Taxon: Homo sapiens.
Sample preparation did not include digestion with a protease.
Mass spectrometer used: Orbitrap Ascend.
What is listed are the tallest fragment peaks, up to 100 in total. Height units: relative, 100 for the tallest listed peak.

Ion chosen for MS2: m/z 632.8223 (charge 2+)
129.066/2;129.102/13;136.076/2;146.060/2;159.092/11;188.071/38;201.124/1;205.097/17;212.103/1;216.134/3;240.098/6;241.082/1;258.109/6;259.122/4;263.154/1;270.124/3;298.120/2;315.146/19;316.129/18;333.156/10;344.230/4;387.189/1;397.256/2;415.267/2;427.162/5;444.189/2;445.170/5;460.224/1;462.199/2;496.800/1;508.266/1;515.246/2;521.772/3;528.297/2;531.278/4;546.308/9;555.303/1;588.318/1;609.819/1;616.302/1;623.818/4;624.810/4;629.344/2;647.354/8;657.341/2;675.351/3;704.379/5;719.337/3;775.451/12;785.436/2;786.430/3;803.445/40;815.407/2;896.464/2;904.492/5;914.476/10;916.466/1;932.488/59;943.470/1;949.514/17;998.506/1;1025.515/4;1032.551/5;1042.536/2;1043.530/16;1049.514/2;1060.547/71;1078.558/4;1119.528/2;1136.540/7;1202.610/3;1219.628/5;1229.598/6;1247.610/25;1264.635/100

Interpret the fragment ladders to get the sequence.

The precursor at m/z 632.8223 with charge 2+ has a neutral mass of 1263.630 Da.

The y series goes from the C-terminus, and its starting value is water plus a proton (19.018):
y1 205.097: +186.079 = W
y2 333.156: +128.059 = Q
y3 462.199: +129.043 = E
y? 719.337: +257.138 = tentatively E + K, or R + T, order unknown
y? 1049.514: +330.177 = a gap, not read here
y? 1136.540: +87.026 = S
What is left from the last y ion to MH+: 128.10 = K

Reading from the N-terminal end, the b series starts at a proton (1.007):
b2 216.134: +215.127 = tentatively K + S, order unknown
b3 344.230: +128.096 = K
b4 415.267: +71.037 = A
b5 546.308: +131.041 = M
b6 647.354: +101.046 = T
b7 704.379: +57.025 = G
b8 803.445: +99.066 = V
b9 932.488: +129.043 = E
b10 1060.547: +128.059 = Q
Final b -> MH+ less water: 186.08 = W

Matched peptide: KSKAMTGVEQW. Calculated mass: 1263.628 Da.

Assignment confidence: 99%
Interpreted peaks: [(159.092, "Imm-W"), (205.097, "y1"), (216.134, "b2"), (240.098, "int EQ-H2O"), (258.109, "int EQ"), (315.146, "y2-H2O"), (316.129, "y2-NH3"), (333.156, "y2"), (344.230, "b3"), (387.189, "int TGVE"), (397.256, "b4-H2O"), (415.267, "b4"), (444.189, "y3-H2O"), (445.170, "y3-NH3"), (462.199, "y3"), (521.772, "b10-H2O(2+)"), (528.297, "b5-H2O"), (546.308, "b5"), (623.818, "p-H2O(2+)"), (629.344, "b6-H2O"), (647.354, "b6"), (704.379, "b7"), (719.337, "y6"), (775.451, "a8"), (785.436, "b8-H2O"), (803.445, "b8"), (904.492, "a9"), (914.476, "b9-H2O"), (932.488, "b9"), (1032.551, "a10"), (1042.536, "b10-H2O"), (1043.530, "b10-NH3"), (1049.514, "y9"), (1060.547, "b10"), (1136.540, "y10"), (1264.635, "p")]